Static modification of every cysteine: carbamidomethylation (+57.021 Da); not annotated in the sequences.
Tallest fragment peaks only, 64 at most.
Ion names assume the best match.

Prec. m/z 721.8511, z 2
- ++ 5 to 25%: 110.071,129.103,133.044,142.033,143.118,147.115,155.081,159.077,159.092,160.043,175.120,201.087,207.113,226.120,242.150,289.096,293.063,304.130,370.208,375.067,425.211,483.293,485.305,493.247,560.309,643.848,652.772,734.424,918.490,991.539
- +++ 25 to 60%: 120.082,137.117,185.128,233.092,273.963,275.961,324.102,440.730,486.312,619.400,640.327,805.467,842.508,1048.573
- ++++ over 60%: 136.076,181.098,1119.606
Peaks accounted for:
  185.128 y1
  242.150 y2
  370.208 y3
  483.293 y4
  619.400 y5
  734.424 y6
  805.467 y7
  991.539 y8
  1048.573 y9
  1119.606 y10
  560.309 y10++
  640.327 y11++
  324.102 b2
  289.096 int. CAG
  133.044 imm C(cam)
  136.076 imm Y
  159.092 imm W
Putative peptide: YCAGWADK[+8.0142]IQGR[+10.0083]
Confidence in the match: very high
Other contenders: -
PTMs: a heavy SILAC label on K8 and a heavy SILAC label on R12 | Intensity explained: 46% | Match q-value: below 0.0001 | Observed mass: 1441.688 Da | Residues whose order the peaks leave open: none

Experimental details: Sample conditions: organism: Homo sapiens; hepatitis C virus; strain: Huh7.5; material: cell lysate streptavidin pull-down; extract: biotinylated proteins, streptavidin enrichment, in-gel trypsin digest. Protease used: trypsin. The instrument in this experiment was Q Exactive; ions were fragmented by HCD.